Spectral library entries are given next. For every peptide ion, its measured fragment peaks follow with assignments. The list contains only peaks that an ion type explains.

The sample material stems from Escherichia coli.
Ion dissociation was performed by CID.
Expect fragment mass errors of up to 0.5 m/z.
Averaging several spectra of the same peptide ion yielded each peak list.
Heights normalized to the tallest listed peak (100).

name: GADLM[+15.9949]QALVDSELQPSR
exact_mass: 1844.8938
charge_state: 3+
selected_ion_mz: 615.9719
m/z | RelativeIntensity | annotation
----- | ----- | -----
359.3 | 100 | y3
360.3 | 15 | y3 iso1
458.3 | 18 | b9^2+
469.3 | 15 | y4-H2O
487.3 | 85 | y4
488.3 | 14 | y4 iso1
504.3 | 14 | b5
506.9 | 14 | b10-H2O^2+ or y9-H2O^2+
559.3 | 18 | b11^2+
572.3 | 30 | y10^2+
624.1 | 20 | b12^2+
672.2 | 45 | y12^2+
680.6 | 57 | b13^2+
703.4 | 37 | b7
729.4 | 18 | y6
735.5 | 35 | b14-H2O^2+
744.5 | 51 | b14^2+
816.5 | 77 | y7 or b8
913.5 | 15 | y8-H2O
915.5 | 76 | b9
916.6 | 26 | b9 iso1
931.5 | 24 | y8
1030.6 | 15 | y9 or b10
$$$$
Est. probability: 99%

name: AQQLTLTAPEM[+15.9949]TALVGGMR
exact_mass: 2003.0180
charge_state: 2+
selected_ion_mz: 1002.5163
m/z | RelativeIntensity | annotation
----- | ----- | -----
420.2 | 12 | y4
421.3 | 2 | y4 iso1
519.4 | 4 | y5
524.2 | 2 | b5-H2O
542.3 | 2 | b5
632.3 | 4 | y6
637.4 | 5 | b6-H2O
655.3 | 4 | b6
703.3 | 2 | y7
738.2 | 9 | b7-H2O
756.4 | 6 | b7
757.4 | 2 | b7 iso1
804.3 | 2 | y8
809.3 | 25 | b8-H2O
827.2 | 20 | b8
903.0 | 3 | y17^2+
1177.5 | 100 | y11
1178.5 | 44 | y11 iso1
1248.5 | 32 | y12
1249.6 | 15 | y12 iso1
1349.6 | 26 | y13
1350.6 | 14 | y13 iso1
1462.6 | 6 | y14
1463.7 | 4 | y14 iso1
1563.7 | 4 | y15
1564.8 | 3 | y15 iso1
$$$$
Est. probability: 99%

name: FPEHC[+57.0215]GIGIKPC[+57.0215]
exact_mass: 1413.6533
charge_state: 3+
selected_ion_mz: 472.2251
m/z | RelativeIntensity | annotation
----- | ----- | -----
276.2 | 13 | y2
404.3 | 16 | y3
405.3 | 4 | y3 iso1
421.2 | 40 | b7^2+
423.3 | 43 | y11^3+
452.7 | 13 | y8^2+
511.2 | 8 | b4
517.3 | 9 | y4
518.3 | 3 | y4 iso1
574.2 | 95 | y5
575.2 | 26 | y5 iso1
585.8 | 24 | y10^2+
634.4 | 100 | y11^2+
687.5 | 6 | y6
728.2 | 10 | b6
729.3 | 5 | b6 iso1
744.4 | 5 | y7
841.4 | 6 | b7
$$$$
Est. probability: 99%

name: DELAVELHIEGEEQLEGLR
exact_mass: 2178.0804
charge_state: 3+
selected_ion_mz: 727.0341
m/z | RelativeIntensity | annotation
----- | ----- | -----
245.0 | 14 | b2
345.2 | 41 | y3
358.1 | 12 | b3
429.1 | 14 | b4
474.3 | 51 | y4
475.3 | 11 | y4 iso1
515.9 | 9 | y9^2+
528.2 | 8 | b5
575.2 | 9 | b10^2+
587.4 | 28 | y5
588.3 | 7 | y5 iso1
668.2 | 15 | b12^2+
705.7 | 16 | y12^2+
715.4 | 28 | y6
716.4 | 11 | y6 iso1
762.2 | 17 | y13^2+
796.9 | 19 | b14^2+
826.6 | 44 | y14^2+
844.5 | 20 | y7
845.6 | 8 | y7 iso1
853.6 | 77 | b15^2+
876.2 | 81 | y15^2+
911.7 | 85 | y16^2+
918.1 | 100 | b16^2+
946.5 | 19 | b17^2+
968.2 | 66 | y17^2+
1002.9 | 73 | b18^2+
1030.5 | 15 | y9
1031.5 | 6 | y9 iso1
1149.5 | 18 | b10
1150.5 | 8 | b10 iso1
1335.5 | 9 | b12
$$$$
Est. probability: 99%